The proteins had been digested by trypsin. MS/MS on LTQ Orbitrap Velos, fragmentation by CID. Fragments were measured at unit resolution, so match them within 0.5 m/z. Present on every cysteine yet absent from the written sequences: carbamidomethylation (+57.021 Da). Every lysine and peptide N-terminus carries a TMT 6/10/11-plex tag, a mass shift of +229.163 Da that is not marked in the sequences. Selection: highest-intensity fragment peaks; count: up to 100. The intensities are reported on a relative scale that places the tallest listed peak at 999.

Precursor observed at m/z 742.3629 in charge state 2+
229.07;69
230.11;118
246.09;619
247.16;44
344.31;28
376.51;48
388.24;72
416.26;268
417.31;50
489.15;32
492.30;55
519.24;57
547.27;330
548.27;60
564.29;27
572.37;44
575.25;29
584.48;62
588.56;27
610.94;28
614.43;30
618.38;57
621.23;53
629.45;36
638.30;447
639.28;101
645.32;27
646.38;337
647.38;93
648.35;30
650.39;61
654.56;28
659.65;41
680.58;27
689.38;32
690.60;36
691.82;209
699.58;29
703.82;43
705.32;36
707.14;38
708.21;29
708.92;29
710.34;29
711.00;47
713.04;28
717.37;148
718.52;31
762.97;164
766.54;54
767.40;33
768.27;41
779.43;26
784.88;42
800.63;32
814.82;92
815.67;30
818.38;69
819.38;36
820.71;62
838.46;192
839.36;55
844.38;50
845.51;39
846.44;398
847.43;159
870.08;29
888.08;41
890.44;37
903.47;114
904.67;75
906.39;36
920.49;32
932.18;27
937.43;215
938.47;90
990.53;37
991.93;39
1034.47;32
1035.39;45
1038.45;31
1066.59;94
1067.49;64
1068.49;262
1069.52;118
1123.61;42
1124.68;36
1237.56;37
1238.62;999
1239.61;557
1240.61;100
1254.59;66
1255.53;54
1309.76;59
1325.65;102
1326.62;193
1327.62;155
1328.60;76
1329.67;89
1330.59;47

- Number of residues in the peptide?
  The peptide is 11 residues long.

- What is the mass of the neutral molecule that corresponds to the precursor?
  It is 1482.711 Da, since (m/z − 1.00728) × 2 gives that value.

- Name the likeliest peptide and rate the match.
  WMVAEGYGDAR [0.99]

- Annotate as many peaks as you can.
  1238.62 -> b9; 246.09 -> y2; 1239.61 -> b9 M+1; 638.30 -> y6; 846.44 -> b5; 646.38 -> b3; 547.27 -> b2; 416.26 -> b1; 1068.49 -> y10; 937.43 -> y9; 838.46 -> y8; 847.43 -> b5 M+1; 717.37 -> b4; 1069.52 -> y10 M+1; 903.47 -> b6; 639.28 -> y6 M+1; 1066.59 -> b7; 647.38 -> b3 M+1; 938.47 -> y9 M+1; 388.24 -> a1; 1067.49 -> b7 M+1; 548.27 -> b2 M+1; 1309.76 -> b10; 618.38 -> a3; 519.24 -> a2; 839.36 -> y8 M+1; 621.23 -> y6-NH3; 417.31 -> b1 M+1; 1123.61 -> b8; 1124.68 -> b8 M+1; 689.38 -> a4; 920.49 -> y9-NH3; 718.52 -> b4 M+1; 564.29 -> y5-NH3